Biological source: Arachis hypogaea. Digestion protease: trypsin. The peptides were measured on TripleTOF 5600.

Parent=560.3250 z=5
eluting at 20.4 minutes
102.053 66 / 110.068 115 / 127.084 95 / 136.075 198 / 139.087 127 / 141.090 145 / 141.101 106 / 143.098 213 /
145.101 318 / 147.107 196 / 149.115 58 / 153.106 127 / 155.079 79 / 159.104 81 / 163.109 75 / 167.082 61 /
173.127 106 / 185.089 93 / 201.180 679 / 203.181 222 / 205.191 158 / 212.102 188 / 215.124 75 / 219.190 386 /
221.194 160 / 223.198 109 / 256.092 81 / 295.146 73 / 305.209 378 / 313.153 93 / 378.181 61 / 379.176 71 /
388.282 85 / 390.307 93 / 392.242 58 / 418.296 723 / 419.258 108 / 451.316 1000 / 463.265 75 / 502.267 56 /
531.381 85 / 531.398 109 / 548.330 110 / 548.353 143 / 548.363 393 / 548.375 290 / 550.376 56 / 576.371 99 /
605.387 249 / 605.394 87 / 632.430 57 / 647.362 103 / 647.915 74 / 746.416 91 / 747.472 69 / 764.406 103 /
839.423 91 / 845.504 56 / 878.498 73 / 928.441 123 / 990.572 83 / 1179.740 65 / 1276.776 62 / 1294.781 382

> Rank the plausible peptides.
[iTRAQ8plex]-LLTDK[iTRAQ8plex]DPNTTVIGSEGPK[iTRAQ8plex] - 99%

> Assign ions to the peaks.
[(313.153, "int(PNT)"), (390.307, "a1"), (418.296, "b1"), (451.316, "y1"), (531.381, "b2"), (548.375, "y2"), (605.394, "y3"), (632.430, "b3"), (764.406, "int(TDK[iTRAQ8plex]D)"), (878.498, "y6"), (1179.740, "b5"), (1276.776, "b6-18"), (1294.781, "b6")]

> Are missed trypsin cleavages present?
Missed after K5; count 1.

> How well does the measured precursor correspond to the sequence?
The computed m/z is 560.3273; the error is therefore -4.1 ppm.